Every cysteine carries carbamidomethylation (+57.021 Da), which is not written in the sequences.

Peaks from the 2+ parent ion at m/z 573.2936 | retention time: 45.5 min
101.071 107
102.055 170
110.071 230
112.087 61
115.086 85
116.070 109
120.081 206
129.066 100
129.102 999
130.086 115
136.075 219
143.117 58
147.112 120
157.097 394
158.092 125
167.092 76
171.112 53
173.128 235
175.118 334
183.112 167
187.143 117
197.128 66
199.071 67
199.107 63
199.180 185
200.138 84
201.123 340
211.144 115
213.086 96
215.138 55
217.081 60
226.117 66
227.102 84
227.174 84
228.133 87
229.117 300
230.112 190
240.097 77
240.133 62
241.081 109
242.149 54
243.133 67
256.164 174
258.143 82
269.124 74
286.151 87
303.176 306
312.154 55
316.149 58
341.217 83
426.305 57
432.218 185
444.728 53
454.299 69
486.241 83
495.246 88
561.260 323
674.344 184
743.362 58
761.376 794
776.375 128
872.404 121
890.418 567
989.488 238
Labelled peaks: 175.118: y1 +R, 303.176: y2 +Q, 432.218: y3 +E, 561.260: y4 +E, 674.344: y5 +I, 761.376: y6 +S, 890.418: y7 +E, 989.488: y8 +V, 495.246: y8 2+, 157.097: b2 +GV, 256.164: b3 +V, 158.092: y1-NH3, 286.151: y2-NH3, 743.362: y6-H2O, 872.404: y7-H2O, 486.241: y8-H2O 2+, 129.102: a2, 173.128: internal-SI-CO, 183.112: internal-SI-H2O, 199.071: internal-ES-H2O, 201.123: internal-SI, 215.138: internal-IE-CO, 217.081: internal-ES, 229.117: internal-VE, 243.133: internal-IE, 316.149: internal-VES, 101.071: imm(Q), 102.055: imm(E), 112.087: imm(R-NH3)
Likeliest peptide: GVVESIEEQR, secure
Formula: C47H80N14O19
Precursor mass error: +0.2 ppm
Explained intensity: 66%
Backbone bonds with an ion: 8 of 9
Protein match: BMA-RPN-3 (bma-rpn-3, A0A0J9Y767)
Residues: 490-499
Taxon: Brugia malayi
Residues the ladder does not order: G1-V2

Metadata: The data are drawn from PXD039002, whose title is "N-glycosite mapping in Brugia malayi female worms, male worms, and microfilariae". Species of origin: Brugia malayi. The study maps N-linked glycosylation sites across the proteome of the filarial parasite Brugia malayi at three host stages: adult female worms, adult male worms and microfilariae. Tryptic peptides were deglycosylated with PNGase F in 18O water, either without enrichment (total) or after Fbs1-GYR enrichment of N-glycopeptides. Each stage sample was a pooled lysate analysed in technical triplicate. Experimental condition: material: microfilariae; time: microfilariae; treatment: PNGase F deglycosylation in 18O water; extract: total tryptic peptides (no enrichment). The digesting enzyme was trypsin. The peptide ions were fragmented by HCD; the mass spectrometer was Q Exactive.